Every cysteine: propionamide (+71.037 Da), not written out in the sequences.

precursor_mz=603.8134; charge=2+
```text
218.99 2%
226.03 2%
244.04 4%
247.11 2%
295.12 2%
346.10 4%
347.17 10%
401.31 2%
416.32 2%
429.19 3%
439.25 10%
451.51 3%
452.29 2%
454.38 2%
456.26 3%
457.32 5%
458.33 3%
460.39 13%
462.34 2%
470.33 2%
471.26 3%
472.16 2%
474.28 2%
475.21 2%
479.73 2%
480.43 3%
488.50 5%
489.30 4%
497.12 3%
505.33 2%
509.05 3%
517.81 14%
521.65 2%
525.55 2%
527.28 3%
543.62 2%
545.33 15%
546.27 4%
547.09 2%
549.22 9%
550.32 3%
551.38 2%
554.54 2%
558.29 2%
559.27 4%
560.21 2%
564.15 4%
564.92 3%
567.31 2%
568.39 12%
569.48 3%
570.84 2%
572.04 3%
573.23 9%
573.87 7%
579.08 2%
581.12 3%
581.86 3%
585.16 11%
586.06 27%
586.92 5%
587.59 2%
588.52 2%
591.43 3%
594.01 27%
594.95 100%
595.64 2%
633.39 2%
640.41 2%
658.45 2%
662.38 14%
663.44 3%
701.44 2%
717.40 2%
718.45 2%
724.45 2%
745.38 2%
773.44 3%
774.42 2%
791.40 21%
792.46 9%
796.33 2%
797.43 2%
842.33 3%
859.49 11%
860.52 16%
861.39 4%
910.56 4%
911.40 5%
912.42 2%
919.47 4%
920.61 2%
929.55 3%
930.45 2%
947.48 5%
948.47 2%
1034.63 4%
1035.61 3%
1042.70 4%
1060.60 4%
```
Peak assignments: 347.17 is y3, 462.34 is y4, 549.22 is y5, 662.38 is y6, 791.40 is y7, 460.39 is y8²⁺, 1034.63 is y9, 517.81 is y9²⁺, 568.39 is y10²⁺, 545.33 is b5, 658.45 is b6, 860.52 is b8, 947.48 is b9, 1060.60 is b10, 773.44 is y7-H2O, 527.28 is b5-H2O, 842.33 is b8-H2O, 929.55 is b9-H2O, 594.95 is p-H2O²⁺, 546.27 is b5 13C, 550.32 is y5 13C, 663.44 is y6 13C, 792.46 is y7 13C, 861.39 is b8 13C, 948.47 is b9 13C, 1035.61 is y9 13C
Best match: ATDKELSDSIK
ID confidence: almost certain, 99%
Mods: none; Theoretical neutral mass: 1205.6139 Da; Share of listed intensity explained: 51%; Cleavages seen: 10 of 10; Order not shown by the fragments: none

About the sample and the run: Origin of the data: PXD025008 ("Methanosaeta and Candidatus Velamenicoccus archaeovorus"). Experimental condition: run type: fraction series; organism: Methanosaeta and Candidatus Velamenicoccus archaeovorus (enrichment culture); material: cells; medium: methanogenic medium with limonene as carbon source; extract: 10 000 S pellet (10kS cells); fraction: gel slice 04. The protein sample was treated with trypsin for digestion. Setup: LTQ Orbitrap Velos, CID. Fragment masses are of low resolution, good to about 0.5 m/z.